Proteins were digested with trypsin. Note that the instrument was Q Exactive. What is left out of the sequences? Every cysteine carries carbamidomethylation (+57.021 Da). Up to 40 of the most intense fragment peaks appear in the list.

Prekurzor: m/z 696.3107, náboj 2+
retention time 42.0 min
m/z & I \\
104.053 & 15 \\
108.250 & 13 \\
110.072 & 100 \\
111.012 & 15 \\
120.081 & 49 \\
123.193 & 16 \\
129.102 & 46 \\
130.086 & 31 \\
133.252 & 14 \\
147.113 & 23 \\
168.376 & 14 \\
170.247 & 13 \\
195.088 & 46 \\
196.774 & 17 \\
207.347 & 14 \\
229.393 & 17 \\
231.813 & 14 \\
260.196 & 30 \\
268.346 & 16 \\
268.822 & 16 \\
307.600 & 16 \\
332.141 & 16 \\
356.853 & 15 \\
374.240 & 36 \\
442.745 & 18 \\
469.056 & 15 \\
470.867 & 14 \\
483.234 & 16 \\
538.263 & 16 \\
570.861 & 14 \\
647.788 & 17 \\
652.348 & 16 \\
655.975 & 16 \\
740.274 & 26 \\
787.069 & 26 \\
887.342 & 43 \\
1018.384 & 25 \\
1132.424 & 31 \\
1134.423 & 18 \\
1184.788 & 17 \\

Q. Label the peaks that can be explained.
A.
y1 +K	147.113
y2 +I	260.196
y3 +N	374.240
y5 +FM	652.348
b2 +HG	195.088
b7	740.274
b8 +F	887.342
b9 +M	1018.384
b10 +N	1132.424
y1-H2O	129.102
y1-NH3	130.086
immonium M	104.053
immonium H	110.072
immonium F	120.081

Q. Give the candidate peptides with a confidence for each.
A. HGENCAAFMNIK
Chance of being right: 0.99

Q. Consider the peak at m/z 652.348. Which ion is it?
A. Ion y5 is the peak at m/z 652.348: the last 5 residues (FMNIK), charge 1+.

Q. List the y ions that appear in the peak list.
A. y1, y2, y3 and y5.